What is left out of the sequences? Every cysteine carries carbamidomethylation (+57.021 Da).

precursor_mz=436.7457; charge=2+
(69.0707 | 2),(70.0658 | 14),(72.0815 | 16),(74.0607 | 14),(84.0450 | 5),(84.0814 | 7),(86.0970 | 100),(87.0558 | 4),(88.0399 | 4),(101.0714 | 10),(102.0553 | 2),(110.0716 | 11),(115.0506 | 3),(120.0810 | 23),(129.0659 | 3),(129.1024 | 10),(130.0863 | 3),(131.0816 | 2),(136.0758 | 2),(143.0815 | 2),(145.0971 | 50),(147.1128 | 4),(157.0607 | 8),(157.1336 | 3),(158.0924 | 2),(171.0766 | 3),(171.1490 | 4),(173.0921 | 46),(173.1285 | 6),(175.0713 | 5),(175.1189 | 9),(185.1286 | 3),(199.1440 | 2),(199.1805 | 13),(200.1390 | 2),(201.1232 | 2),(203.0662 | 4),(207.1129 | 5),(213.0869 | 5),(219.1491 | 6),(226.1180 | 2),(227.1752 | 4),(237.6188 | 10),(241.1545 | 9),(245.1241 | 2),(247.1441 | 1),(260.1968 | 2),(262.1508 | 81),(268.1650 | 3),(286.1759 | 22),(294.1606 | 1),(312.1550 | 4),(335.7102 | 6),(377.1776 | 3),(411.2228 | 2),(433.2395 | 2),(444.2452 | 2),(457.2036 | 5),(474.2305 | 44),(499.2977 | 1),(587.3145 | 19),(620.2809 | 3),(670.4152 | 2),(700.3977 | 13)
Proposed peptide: TAILPDSR 99%
Formula: C37H65N11O13; Mass error: +0.6 ppm; Cleavages seen: 6 of 7; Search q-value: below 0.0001; Protein's organism: Dicentrarchus labrax; Observed mass: 871.477 Da
Peaks accounted for: 175.1189 y1 +R, 262.1508 y2 +S, 377.1776 y3 +D, 474.2305 y4 +P, 237.6188 y4(2+), 587.3145 y5 +L, 294.1606 y5(2+), 700.3977 y6 +I, 173.0921 b2 +TA, 286.1759 b3 +I, 158.0924 y1-NH3, 245.1241 y2-NH3, 457.2036 y4-NH3, 268.1650 b3-H2O, 74.0607 a1, 145.0971 a2, 157.1336 int. AI-CO, 175.0713 int. DS-CO, 185.1286 int. AI, 199.1805 int. IL-CO, 203.0662 int. DS, 213.0869 int. PD, 227.1752 int. IL, 70.0658 Imm-P, 86.0970 Imm-L/I, 88.0399 Imm-D

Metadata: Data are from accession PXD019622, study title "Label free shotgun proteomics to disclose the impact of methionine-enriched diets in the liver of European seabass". This one is from Dicentrarchus labrax. Experimental condition: material: liver; time: 85 days of feeding. The digest was prepared with trypsin. Spectrometer: Q Exactive.